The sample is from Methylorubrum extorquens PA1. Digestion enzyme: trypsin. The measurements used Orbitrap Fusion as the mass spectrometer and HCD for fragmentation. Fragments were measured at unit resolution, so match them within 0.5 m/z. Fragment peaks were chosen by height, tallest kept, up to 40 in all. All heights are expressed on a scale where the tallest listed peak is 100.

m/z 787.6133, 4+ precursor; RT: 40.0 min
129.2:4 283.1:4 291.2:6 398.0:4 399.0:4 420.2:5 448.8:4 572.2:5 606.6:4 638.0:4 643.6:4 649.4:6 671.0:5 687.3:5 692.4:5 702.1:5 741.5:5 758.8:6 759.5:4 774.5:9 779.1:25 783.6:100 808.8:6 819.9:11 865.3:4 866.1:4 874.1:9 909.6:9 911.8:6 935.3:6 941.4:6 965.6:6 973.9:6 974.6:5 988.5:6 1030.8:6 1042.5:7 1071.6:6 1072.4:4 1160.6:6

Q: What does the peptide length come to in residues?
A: Residues: 29.

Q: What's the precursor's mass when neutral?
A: 3146.424 Da, found by subtracting 1.00728 from the m/z and multiplying the difference by 4.

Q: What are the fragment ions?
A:
- prec-H2O^4+, 783.6
- y23^3+ or b21^3+, 819.9
- y12, 1160.6
- y3, 291.2
- y15^2+, 758.8
- y10, 935.3
- b8-NH3, 941.4
- y4, 420.2
- y14^2+, 702.1
- b3-H2O, 283.1
- y13^2+, 638.0

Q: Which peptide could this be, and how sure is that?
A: EGNDLYHEMIESNVNKNPKENGGSAEGSK
Conf.: 99%
Lower-ranked matches: -

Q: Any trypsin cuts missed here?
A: The chain stayed uncut after K16 and K19, which makes 2.

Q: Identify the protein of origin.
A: ATP synthase subunit beta (atpD, A0A1S1P256), residues 196 to 224.

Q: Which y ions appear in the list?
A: y3, y4, y10, y12, y13, y14 and y15.

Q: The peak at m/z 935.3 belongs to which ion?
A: The peak at m/z 935.3 comes from y10, that is, the last 10 residues (ENGGSAEGSK), charge 1+.